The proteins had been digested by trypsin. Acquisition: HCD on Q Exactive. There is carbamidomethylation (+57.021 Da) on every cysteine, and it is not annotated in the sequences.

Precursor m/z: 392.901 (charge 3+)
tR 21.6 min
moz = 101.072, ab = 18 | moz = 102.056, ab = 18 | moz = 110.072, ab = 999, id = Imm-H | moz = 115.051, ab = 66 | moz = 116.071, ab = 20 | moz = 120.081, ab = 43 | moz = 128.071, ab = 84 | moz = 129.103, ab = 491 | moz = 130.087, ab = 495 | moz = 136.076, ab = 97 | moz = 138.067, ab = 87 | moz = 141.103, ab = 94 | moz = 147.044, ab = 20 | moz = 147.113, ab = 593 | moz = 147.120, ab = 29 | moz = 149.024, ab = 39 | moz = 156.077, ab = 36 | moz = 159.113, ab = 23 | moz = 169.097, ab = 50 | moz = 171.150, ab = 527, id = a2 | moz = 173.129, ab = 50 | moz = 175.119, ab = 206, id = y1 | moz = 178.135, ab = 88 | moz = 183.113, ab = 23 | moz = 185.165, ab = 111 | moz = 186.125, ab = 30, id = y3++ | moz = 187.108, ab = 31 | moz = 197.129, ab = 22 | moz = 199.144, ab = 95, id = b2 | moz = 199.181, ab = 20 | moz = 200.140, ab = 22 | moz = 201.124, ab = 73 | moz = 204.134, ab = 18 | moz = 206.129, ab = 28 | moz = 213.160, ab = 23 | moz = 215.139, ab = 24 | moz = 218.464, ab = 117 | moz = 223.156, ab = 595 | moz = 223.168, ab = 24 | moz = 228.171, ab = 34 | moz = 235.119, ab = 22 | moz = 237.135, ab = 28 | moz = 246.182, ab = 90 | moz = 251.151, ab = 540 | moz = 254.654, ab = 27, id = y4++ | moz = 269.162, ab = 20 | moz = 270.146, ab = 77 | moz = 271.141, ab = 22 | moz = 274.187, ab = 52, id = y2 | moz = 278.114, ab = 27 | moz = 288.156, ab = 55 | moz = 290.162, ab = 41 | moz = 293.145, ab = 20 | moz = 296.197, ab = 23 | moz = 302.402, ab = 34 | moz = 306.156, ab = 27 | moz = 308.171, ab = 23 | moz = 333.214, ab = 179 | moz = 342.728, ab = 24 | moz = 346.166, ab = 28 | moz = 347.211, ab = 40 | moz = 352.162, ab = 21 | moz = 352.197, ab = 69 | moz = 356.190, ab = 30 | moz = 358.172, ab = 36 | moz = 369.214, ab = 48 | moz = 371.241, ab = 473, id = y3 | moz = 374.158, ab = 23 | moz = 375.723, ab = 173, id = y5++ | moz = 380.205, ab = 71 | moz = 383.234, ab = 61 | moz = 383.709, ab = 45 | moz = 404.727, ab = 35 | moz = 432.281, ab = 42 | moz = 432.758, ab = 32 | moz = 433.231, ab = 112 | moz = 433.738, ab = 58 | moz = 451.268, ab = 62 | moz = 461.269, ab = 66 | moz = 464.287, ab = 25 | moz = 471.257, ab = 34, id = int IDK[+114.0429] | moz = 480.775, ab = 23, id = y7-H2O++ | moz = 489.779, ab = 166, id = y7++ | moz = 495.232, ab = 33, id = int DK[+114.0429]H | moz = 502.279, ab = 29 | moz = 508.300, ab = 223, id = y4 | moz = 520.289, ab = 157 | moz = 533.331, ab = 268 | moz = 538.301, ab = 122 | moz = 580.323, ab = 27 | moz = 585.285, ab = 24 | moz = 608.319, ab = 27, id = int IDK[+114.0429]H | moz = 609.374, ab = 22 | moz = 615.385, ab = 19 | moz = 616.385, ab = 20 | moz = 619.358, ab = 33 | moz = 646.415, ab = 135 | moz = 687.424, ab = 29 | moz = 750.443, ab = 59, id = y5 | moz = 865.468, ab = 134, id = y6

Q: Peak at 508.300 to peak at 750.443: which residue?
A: That is a gap of 242.143, so it matches lysine (K) with a diglycine remnant of ubiquitin (residue mass 242.138).

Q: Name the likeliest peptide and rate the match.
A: VVIDK[+114.0429]HPVR
Probability correct: 99%
Could also be: none found

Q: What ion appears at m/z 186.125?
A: Peak at m/z 186.125, assigned y3++: the last 3 residues (PVR), charge 2+.